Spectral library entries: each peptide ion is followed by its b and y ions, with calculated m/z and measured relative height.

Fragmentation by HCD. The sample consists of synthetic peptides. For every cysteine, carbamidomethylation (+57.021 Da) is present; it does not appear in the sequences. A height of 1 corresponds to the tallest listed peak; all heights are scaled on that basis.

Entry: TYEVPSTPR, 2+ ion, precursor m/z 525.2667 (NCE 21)
175.119,0.001 "y1";265.118,0.363 "b2";272.172,0.014 "y2";
279.156,0.039 "y5^2";328.690,0.009 "y6^2";373.219,0.006 "y3";
393.211,0.012 "y7^2";394.161,0.471 "b3";460.251,0.017 "y4";
474.743,0.026 "y8^2";493.229,0.284 "b4";557.304,1.000 "y5";
590.282,0.005 "b5";656.373,0.165 "y6";677.314,0.001 "b6";
778.362,0.003 "b7";785.415,0.381 "y7";948.479,0.004 "y8"

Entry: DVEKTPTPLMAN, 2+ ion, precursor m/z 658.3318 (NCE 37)
133.061,1.000 "y1";204.098,0.604 "y2";215.103,0.367 "b2";
335.138,0.162 "y3";335.674,0.011 "b6^2";344.145,0.134 "b3";
386.198,0.021 "b7^2";434.724,0.125 "b8^2";448.222,0.017 "y4";
472.240,0.156 "b4";545.275,0.236 "y5";573.288,0.427 "b5";
670.341,0.062 "b6";743.376,0.056 "y7";771.388,0.376 "b7";
972.518,0.039 "y9";981.525,0.249 "b9"

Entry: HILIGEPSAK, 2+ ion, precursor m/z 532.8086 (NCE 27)
147.113,0.063 "y1";218.150,0.046 "y2";251.150,0.989 "b2";
305.182,0.012 "y3";332.195,0.002 "b6^2";364.234,0.169 "b3";
380.721,0.005 "b7^2";402.235,0.378 "y4";424.237,0.005 "b8^2";
464.279,0.008 "y9^2";477.318,0.096 "b4";531.277,0.016 "y5";
534.340,0.018 "b5";588.299,0.201 "y6";663.382,0.155 "b6";
701.383,0.219 "y7";760.435,0.003 "b7";814.467,1.000 "y8";
847.467,0.019 "b8";918.504,0.030 "b9";927.551,0.179 "y9"

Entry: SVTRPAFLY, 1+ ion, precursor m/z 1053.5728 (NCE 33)
187.108,0.119 "b2";288.155,0.069 "b3";442.234,0.051 "y3";
444.257,1.000 "b4";610.324,0.558 "y5";612.346,0.054 "b6";
759.415,0.167 "b7";766.425,0.058 "y6";867.472,0.060 "y7";
872.499,0.334 "b8"

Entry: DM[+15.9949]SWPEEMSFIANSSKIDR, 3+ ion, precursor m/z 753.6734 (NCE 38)
175.119,0.618 "y1";263.070,1.000 "b2";290.146,0.099 "y2";
350.102,0.439 "b3";403.230,0.049 "y3";618.357,0.119 "y5";
705.389,0.168 "y6";819.432,0.292 "y7";862.420,0.125 "y15^2";
890.469,0.890 "y8";1003.553,0.465 "y9";1150.621,0.284 "y10";
1237.654,0.396 "y11";1368.694,0.167 "y12"

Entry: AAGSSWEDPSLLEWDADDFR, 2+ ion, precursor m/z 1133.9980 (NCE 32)
143.081,0.071 "b2";175.119,0.132 "y1";200.103,0.068 "b3";
322.187,0.528 "y2";437.214,0.141 "y3";552.241,0.064 "y4";
623.278,0.288 "y5";738.305,0.224 "y6";804.316,0.087 "b8";
924.385,0.350 "y7";1053.427,0.282 "y8";1101.485,0.066 "b11";
1166.511,0.317 "y9";1366.627,0.094 "y11";1463.680,1.000 "y12";
1578.707,0.302 "y13";1707.750,0.135 "y14"

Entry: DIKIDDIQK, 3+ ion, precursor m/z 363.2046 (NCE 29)
147.113,1.000 "y1";229.118,0.154 "b2";275.171,0.431 "y2";
357.213,0.162 "b3";388.255,0.323 "y3";430.248,0.378 "y7^2";
470.297,0.097 "b4";503.282,0.262 "y4";585.324,0.161 "b5";
618.309,0.455 "y5";700.351,0.148 "b6";731.393,0.506 "y6"

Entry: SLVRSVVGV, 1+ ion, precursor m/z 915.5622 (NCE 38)
175.108,0.069 "y2";201.123,1.000 "b2";274.176,0.080 "y3";
300.192,0.364 "b3";456.293,0.699 "b4";543.325,0.247 "b5";
616.378,0.162 "y6";642.393,0.137 "b6";715.446,0.069 "y7";
741.462,0.152 "b7";798.483,0.203 "b8";828.530,0.021 "y8"

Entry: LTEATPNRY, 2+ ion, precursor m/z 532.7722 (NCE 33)
182.081,0.192 "y1";215.139,0.269 "b2";275.143,0.111 "y4^2";
325.666,0.024 "y5^2";338.182,0.044 "y2";344.182,0.050 "b3";
415.219,0.029 "b4";452.225,0.062 "y3";549.278,1.000 "y4";
650.326,0.534 "y5";721.363,0.705 "y6";850.405,0.952 "y7";
951.453,0.318 "y8"

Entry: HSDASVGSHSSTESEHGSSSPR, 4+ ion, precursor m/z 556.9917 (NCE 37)
175.119,0.054 "y1";225.098,0.683 "b2";272.172,0.112 "y2";
340.125,0.095 "b3";359.204,0.060 "y3";364.178,0.414 "y7^2";
428.699,0.049 "y8^2";446.236,0.094 "y4";472.215,0.119 "y9^2";
495.550,0.110 "y14^3";498.194,0.131 "b5";533.268,0.191 "y5";
587.260,0.099 "y11^2";590.289,1.000 "y6";597.263,0.088 "b6";
630.776,0.095 "y12^2";641.768,0.073 "b13^2";654.284,0.071 "b7";
667.623,0.093 "y20^3";674.292,0.363 "y13^2";727.348,0.215 "y7";
741.316,0.191 "b8";742.822,0.101 "y14^2";814.848,0.099 "y16^2";
856.391,0.068 "y8";943.417,0.069 "y19^2";943.423,0.069 "y9"

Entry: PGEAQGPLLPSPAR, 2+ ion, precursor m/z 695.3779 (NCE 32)
155.081,0.497 "b2";175.119,0.612 "y1";284.124,0.684 "b3";
343.209,0.147 "y3";355.161,0.515 "b4";483.220,0.273 "b5";
527.294,1.000 "y5";640.378,0.196 "y6";750.378,0.128 "b8";
850.515,0.612 "y8";863.462,0.166 "b9";907.536,0.913 "y9";
1035.595,0.329 "y10";1106.632,0.222 "y11";1292.696,0.156 "y13"

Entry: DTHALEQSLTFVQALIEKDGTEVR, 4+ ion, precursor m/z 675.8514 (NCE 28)
175.119,0.022 "y1";274.187,0.054 "y2";334.156,0.027 "b6^2";
354.141,0.017 "b3";398.185,0.058 "b7^2";402.714,0.011 "y7^2";
425.178,0.046 "b4";441.701,0.128 "b8^2";467.235,0.016 "y8^2";
486.603,0.025 "y13^3";498.243,0.038 "b9^2";523.777,0.041 "y9^2";
535.626,0.033 "y14^3";538.262,0.071 "b5";548.767,0.154 "b10^2";
561.299,0.049 "y5";569.309,0.051 "y15^3";580.320,0.075 "y10^2";
607.004,0.012 "y16^3";615.838,0.152 "y11^2";622.301,0.018 "b11^2";
667.305,0.155 "b6";675.693,0.051 "b18^3";676.326,0.204 "y6";
679.867,0.345 "y12^2";729.402,0.483 "y13^2";795.363,0.088 "b7";
802.936,0.632 "y14^2";804.421,0.083 "y7";853.460,1.000 "y15^2";
882.395,0.224 "b8";910.002,0.106 "y16^2";933.464,0.051 "y8";
953.518,0.093 "y17^2";995.479,0.037 "b9";1046.548,0.050 "y9";
1096.527,0.038 "b10";1159.632,0.022 "y10";1230.669,0.017 "y11";
1342.664,0.014 "b12"

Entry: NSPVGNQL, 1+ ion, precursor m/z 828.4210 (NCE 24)
202.082,0.006 "b2";260.160,0.027 "y2";299.135,0.020 "b3";
374.203,0.034 "y3";398.203,0.072 "b4";431.225,0.081 "y4";
455.225,0.025 "b5";530.293,0.012 "y5";569.268,0.120 "b6";
627.346,1.000 "y6";697.326,0.204 "b7";714.378,0.083 "y7"

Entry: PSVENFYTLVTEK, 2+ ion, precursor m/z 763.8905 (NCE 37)
147.113,0.424 "y1";185.092,1.000 "b2";276.155,0.213 "y2";
284.160,0.269 "b3";377.203,0.827 "y3";413.203,0.338 "b4";
476.271,0.465 "y4";527.246,0.140 "b5";589.356,0.279 "y5";
674.314,0.138 "b6";690.403,0.292 "y6";837.378,0.023 "b7";
853.467,0.327 "y7";938.425,0.033 "b8";1000.535,0.165 "y8";
1051.510,0.021 "b9";1114.578,0.121 "y9";1243.620,0.157 "y10";
1342.689,0.031 "y11";1429.721,0.087 "y12"